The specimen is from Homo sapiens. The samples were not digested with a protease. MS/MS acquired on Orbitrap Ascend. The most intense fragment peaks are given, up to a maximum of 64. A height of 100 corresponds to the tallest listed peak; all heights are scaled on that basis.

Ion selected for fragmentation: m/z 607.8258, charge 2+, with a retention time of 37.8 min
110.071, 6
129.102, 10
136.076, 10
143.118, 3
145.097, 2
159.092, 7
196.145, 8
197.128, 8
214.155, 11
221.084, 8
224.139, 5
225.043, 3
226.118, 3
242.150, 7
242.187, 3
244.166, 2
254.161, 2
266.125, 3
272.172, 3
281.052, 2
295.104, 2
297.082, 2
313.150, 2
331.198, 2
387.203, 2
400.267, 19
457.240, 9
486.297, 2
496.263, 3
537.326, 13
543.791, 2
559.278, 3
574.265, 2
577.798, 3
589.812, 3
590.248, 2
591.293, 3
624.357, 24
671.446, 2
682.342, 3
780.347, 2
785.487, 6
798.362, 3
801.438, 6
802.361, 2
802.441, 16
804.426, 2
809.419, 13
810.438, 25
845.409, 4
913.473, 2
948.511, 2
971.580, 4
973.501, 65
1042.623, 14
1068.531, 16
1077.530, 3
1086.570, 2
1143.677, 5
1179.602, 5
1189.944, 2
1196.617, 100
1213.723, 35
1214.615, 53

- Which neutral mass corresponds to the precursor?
  1213.637 Da = 2 × (m/z − 1.00728).

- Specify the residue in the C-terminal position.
  Residue: lysine (K).

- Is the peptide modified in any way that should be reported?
  No modification to report.

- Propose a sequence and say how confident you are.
  QLYWSHPRK
Certainty: secure
Also possible: none

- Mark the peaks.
  400.267  y3
537.326  y4
624.357  y5
810.438  y6
973.501  y7
543.791  y8^2+
242.150  b2
591.293  b4
1068.531  b8
129.102  y1-H2O
224.139  b2-H2O
387.203  b3-H2O
574.265  b4-NH3
798.362  b6-NH3
214.155  a2
110.071  H immonium
136.076  Y immonium
159.092  W immonium

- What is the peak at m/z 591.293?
  That peak, m/z 591.293, is b4: the first 4 residues (QLYW), charge 1+.

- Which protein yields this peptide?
  Small ribosomal subunit protein uS14 (RPS29, P62273), residues 5 to 13.